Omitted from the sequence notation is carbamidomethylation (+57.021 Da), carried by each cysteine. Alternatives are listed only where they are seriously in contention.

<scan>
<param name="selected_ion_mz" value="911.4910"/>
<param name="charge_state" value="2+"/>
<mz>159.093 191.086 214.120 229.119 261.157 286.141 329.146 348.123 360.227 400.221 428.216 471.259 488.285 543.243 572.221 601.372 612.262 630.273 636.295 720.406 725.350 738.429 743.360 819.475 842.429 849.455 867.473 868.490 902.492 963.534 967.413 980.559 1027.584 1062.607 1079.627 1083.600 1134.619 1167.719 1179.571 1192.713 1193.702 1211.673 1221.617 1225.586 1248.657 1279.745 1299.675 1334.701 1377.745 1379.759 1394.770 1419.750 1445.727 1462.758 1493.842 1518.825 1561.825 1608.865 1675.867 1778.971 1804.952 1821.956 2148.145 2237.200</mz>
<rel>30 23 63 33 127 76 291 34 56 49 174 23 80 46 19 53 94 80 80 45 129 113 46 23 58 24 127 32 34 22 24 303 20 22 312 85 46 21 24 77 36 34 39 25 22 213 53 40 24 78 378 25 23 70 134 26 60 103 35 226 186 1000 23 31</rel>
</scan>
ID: [Carbamyl]-GLDVDSLVIEHIQVNK - fairly confident, 85%
Modifications: carbamylation on the N-terminus
Error: +2.3 ppm
Explained intensity: 60%
Bond coverage: 14 of 15
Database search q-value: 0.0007
Residues the ladder does not order: G1-L2
Marked peaks: 1394.770 = y12+; 1079.627 = y9+; 980.559 = y8+; 329.146 = b3+; 1279.745 = y11+; 428.216 = b4+; 1493.842 = y13+; 725.350 = b7-H2O+; 261.157 = y2+; 867.473 = y7+; 738.429 = y6+; 1608.865 = y14+; 612.262 = b6-H2O+; 488.285 = y4+; 630.273 = b6+; 1192.713 = y10+; 1462.758 = b13+; 214.120 = b2+; 1561.825 = b14+; 842.429 = b8+; 360.227 = y3+; 601.372 = y5+; 400.221 = a4+; 543.243 = b5+; 743.360 = b7+; 1334.701 = b12+; 1221.617 = b11+; 1675.867 = b15+; 902.492 = precursor-H2O++; 229.119 = internal LD; 1377.745 = y12-NH3+; 849.455 = y7-H2O+; 1445.727 = b13-NH3+; 471.259 = y4-NH3+; 963.534 = y8-NH3+; 1062.607 = y9-NH3+

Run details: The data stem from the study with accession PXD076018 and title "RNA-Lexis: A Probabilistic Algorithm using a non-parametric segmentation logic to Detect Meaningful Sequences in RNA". Taxon: Homo sapiens. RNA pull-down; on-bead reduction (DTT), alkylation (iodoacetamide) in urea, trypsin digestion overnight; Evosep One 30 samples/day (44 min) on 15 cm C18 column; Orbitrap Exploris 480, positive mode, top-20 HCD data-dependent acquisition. The sample was digested using trypsin. The peptides were measured on Orbitrap Exploris 480. Fragment m/z values are singly charged equivalents where a charge could be assigned, and as recorded otherwise.